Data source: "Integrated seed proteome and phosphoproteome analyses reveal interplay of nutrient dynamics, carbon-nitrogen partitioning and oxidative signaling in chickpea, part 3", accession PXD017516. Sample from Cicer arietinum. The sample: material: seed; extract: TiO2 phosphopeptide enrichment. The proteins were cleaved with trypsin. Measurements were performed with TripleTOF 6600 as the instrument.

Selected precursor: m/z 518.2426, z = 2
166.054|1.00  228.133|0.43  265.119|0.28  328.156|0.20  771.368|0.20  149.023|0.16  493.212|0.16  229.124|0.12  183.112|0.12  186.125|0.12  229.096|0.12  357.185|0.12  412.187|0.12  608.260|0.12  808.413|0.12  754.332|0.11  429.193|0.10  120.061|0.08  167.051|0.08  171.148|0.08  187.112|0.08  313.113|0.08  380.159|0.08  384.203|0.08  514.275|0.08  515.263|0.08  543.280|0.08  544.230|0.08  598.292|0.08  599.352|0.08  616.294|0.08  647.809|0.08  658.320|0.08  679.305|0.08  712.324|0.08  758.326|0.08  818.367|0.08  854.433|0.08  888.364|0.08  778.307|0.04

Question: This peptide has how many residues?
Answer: Residue count: 9.

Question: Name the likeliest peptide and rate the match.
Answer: LNESVNNVM[Oxidation]
Confidence: 0.99

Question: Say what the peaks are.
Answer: y1 (166.054); b2 (228.133); internal NN (229.096); y2 (265.119); y4 (493.212); b5 (543.280); y6 (679.305); b7-NH3 (754.332); b7 (771.368)

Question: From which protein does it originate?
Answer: Late embryogenesis abundant protein D-34-like (LOC101515330, A0A1S2XYX3), residues 252 to 260.